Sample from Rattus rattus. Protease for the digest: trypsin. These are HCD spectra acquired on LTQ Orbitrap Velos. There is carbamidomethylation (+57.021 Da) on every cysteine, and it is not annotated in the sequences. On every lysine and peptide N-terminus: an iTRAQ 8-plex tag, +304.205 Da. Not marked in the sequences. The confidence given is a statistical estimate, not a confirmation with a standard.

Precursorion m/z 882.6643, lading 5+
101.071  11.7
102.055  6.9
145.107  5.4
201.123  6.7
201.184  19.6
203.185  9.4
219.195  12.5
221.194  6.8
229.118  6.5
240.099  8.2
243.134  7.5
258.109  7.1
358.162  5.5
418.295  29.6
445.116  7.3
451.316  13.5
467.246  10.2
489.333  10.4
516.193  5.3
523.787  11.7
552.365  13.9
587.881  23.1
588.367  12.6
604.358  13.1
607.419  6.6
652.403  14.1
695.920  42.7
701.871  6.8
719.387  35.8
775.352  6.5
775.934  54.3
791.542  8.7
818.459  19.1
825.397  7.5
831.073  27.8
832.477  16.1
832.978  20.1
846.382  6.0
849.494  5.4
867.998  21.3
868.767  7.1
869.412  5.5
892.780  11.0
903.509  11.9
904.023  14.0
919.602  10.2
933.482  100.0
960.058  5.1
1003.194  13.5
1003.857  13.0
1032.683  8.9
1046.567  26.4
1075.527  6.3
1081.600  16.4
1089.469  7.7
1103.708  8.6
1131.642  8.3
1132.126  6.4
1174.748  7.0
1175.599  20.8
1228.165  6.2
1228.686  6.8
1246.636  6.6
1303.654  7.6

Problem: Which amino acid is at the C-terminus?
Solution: Lysine, i.e. K.

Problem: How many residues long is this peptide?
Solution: 36 residues long.

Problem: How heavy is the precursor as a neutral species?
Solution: Using (m/z − 1.00728) × 5, the mass is 4408.285 Da.

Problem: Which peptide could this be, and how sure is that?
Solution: LADDVDLEQVANETHGHVGADLAALCSEAALQAIRK
Certainty: almost certain
Other possibilities: none

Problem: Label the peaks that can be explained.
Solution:
451.316	y1
607.419	y2
791.542	y4
919.602	y5
1032.683	y6
1103.708	y7
552.365	y7++
1174.748	y8
587.881	y8++
652.403	y9++
695.920	y10++
775.934	y11++
832.477	y12++
867.998	y13++
903.509	y14++
960.058	y15++
1081.600	y18++
1228.165	y21++
1003.194	y26+++
418.295	b1
489.333	b2
604.358	b3
719.387	b4
818.459	b5
933.482	b6
1046.567	b7
1175.599	b8
1303.654	b9
831.073	b21+++
868.767	b22+++
201.123	internal-DL-CO
229.118	internal-DL
240.099	internal-EQ-H2O
243.134	internal-LE
258.109	internal-EQ
358.162	internal-DLE
101.071	imm. Q
102.055	imm. E
832.978	y12++ 13C
904.023	y14++ 13C
1228.686	y21++ 13C

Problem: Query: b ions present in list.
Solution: b1, b2, b3, b4, b5, b6, b7, b8, b9, b21 and b22.

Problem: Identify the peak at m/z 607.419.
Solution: m/z 607.419 = y2; the last 2 residues (RK), charge 1+.

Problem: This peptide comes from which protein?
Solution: Transitional endoplasmic reticulum ATPase (Vcp, P46462, Rattus norvegicus), residues 390 to 425.

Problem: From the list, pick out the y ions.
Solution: y1, y2, y4, y5, y6, y7, y8, y9, y10, y11, y12, y13, y14, y15, y18, y21 and y26.